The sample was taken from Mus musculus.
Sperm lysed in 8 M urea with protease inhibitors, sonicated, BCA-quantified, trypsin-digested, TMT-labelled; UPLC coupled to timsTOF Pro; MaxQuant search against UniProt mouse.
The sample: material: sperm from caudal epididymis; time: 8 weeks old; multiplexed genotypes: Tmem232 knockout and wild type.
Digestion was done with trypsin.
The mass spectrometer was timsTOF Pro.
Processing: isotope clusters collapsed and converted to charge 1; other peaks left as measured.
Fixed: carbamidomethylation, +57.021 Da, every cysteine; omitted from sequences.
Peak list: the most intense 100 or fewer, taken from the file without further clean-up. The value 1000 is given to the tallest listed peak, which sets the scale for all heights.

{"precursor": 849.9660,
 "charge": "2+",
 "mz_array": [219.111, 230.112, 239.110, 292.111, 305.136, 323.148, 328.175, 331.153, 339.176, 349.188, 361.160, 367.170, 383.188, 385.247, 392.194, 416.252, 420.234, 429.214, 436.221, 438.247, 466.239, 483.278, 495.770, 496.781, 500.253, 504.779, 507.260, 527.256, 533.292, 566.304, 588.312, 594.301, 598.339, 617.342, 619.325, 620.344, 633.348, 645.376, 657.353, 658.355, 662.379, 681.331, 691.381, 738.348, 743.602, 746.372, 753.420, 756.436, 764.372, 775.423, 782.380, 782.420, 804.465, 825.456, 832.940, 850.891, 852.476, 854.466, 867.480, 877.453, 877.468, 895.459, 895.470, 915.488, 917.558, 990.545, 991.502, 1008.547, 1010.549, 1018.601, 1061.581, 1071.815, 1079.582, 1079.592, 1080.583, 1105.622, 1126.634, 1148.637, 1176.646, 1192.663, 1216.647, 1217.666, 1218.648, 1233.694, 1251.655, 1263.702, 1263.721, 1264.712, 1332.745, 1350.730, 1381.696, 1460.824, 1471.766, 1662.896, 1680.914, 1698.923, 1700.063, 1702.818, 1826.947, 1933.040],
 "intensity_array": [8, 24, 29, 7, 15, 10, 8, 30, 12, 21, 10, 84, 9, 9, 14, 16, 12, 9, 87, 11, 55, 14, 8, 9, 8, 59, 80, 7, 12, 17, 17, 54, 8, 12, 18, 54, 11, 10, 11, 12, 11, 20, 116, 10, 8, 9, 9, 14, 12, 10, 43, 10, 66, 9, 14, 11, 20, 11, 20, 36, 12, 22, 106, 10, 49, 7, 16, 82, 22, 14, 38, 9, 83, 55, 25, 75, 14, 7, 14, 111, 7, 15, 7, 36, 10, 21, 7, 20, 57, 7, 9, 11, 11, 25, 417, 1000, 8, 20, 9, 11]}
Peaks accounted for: y3 +MAK (349.188); y4 +S (436.221); y5 +A (507.260); y6 +L (620.344); y7 +A (691.381); y8 +L (804.465); y9 +L (917.558); y10 +T (1018.601); y11 +S (1105.622); y12 +Q (1233.694); y12²⁺ (617.342); y13 +V (1332.745); y14 +Q (1460.824); b2 +HT (239.110); b3 +Q (367.170); b4 +V (466.239); b5 +Q (594.301); b6 +S (681.331); b7 +T (782.380); b8 +L (895.459); b9 +L (1008.547); b9²⁺ (504.779); b10 +A (1079.582); b11 +L (1192.663); b12 +A (1263.702); b13 +S (1350.730); y12-NH3 (1216.647); y13-NH3²⁺ (658.355); b7-H2O (764.372); b8-H2O (877.453); b9-H2O (990.545); b9-NH3 (991.502); b9-H2O²⁺ (495.770); b10-H2O (1061.581); a3 (339.176); a4 (438.247); a5 (566.304); p (1698.923); internal TQ (230.112); b10 M+1 (1080.583); b12 M+1 (1264.712)
Possible peptides:
- HTQVQSTLLALASMAK	high, 99%
Monoisotopic mass: 1697.9134 Da; Backbone bonds with an ion: 12 of 15; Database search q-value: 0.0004; Organism: Mus musculus; Measured neutral mass: 1697.917 Da; Cleavage: one end was not made by the enzyme